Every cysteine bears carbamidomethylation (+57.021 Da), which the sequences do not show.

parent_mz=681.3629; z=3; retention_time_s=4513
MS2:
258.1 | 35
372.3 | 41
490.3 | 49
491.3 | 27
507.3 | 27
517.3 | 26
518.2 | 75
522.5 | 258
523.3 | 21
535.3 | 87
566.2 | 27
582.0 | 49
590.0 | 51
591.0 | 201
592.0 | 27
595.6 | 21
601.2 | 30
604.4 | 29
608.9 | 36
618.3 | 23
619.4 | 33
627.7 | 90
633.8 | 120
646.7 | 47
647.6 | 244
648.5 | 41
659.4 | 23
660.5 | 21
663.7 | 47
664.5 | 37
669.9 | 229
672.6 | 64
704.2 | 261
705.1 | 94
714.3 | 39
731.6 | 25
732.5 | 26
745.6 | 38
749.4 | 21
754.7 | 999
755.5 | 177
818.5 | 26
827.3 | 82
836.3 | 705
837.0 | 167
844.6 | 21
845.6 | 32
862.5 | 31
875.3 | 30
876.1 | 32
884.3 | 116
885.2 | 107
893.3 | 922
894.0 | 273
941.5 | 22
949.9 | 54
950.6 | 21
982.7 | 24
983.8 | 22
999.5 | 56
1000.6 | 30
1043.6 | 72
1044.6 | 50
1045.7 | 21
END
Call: SGLNYTILHPGALTNAAGSGK (prob. 0.99)
Mods: none
Chemical formula: C89H144N26O29
Calculated mass: 2041.0593 Da
Error: +3.7 ppm
Backbone bonds with an ion: 11 of 20
Order taken from the database: S1-G2, P10-A12, L13-T14, A16-K21
Annotation:
* 490.3 = y6
* 604.4 = y7
* 818.5 = y9
* 1043.6 = y12
* 522.5 = y12 2+
* 591.0 = y13 2+
* 647.6 = y14 2+
* 704.2 = y15 2+
* 754.7 = y16 2+
* 836.3 = y17 2+
* 893.3 = y18 2+
* 633.8 = y19 3+
* 258.1 = b3
* 372.3 = b4
* 535.3 = b5
* 749.4 = b7
* 862.5 = b8
* 999.5 = b9
* 517.3 = b5-H2O
* 518.2 = b5-NH3
* 618.3 = b6-H2O
* 827.3 = y17-H2O 2+ or y17-NH3 2+
* 884.3 = y18-H2O 2+ or y18-NH3 2+
* 1000.6 = b9 13C
* 1044.6 = y12 13C

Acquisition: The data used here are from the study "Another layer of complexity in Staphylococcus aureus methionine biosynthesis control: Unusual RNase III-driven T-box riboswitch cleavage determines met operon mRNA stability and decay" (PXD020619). The sample comes from Staphylococcus aureus subsp. aureus str. Newman. Sample details: strain: Newman; material: cells; medium: chemically defined medium without methionine; treatment: methionine addition after methionine deprivation; dose: 10 mM methionine; time: 240 min after methionine addition; method: Orbitrap Elite, label-free. The proteins underwent trypsin digestion. The fragmentation method was CID. MS2 resolution: low (0.5 m/z tolerance).